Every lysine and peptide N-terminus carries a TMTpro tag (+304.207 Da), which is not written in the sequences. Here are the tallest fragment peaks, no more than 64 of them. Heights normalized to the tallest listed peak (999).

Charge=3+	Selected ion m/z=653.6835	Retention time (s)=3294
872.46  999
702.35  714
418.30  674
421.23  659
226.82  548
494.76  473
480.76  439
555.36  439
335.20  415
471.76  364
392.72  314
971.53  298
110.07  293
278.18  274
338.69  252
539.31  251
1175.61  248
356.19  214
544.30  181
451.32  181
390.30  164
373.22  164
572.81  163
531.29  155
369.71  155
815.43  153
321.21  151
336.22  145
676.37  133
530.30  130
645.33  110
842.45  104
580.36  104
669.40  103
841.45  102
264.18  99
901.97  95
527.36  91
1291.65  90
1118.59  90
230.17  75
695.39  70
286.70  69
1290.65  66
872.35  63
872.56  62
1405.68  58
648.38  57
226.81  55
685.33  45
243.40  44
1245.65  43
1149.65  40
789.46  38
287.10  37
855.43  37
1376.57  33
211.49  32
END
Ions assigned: 110.07 [immonium H], 278.18 [b2^2], 287.10 [int. NN[Deamidated]G], 335.20 [b3^2], 356.19 [y3-NH3], 373.22 [y3], 390.30 [a1], 392.72 [b4^2], 418.30 [b1], 421.23 [b5^2], 494.76 [b6^2], 527.36 [a2], 531.29 [y5], 544.30 [b7^2], 555.36 [b2], 572.81 [b8^2], 645.33 [y6], 669.40 [b3], 685.33 [y7-NH3], 702.35 [y7], 815.43 [y8], 841.45 [b5], 842.45 [b5 13C], 855.43 [y9-NH3], 872.46 [y9], 971.53 [y10], 1118.59 [y11], 1175.61 [y12], 1290.65 [y13], 1291.65 [y13 13C]
Proposed sequence: IHNN[Deamidated]GFVGIGNSAPTR (almost certain)
Mods: deamidation on N4 | Chemical formula: C79[13C]7H136N24[15N]2O26 | Matched intensity: 68% | Bonds covered: 12 of 15 | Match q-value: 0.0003 | From protein: Cell wall surface anchor family protein (Bd2439, Q6MKF5) | Protein positions: 698-713 | Precursor neutral mass: 1958.029 Da | Residues the ladder does not order: S12-A13, P14-R16

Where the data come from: The enzyme used for digestion was trypsin. MS instrument: Orbitrap Fusion Lumos.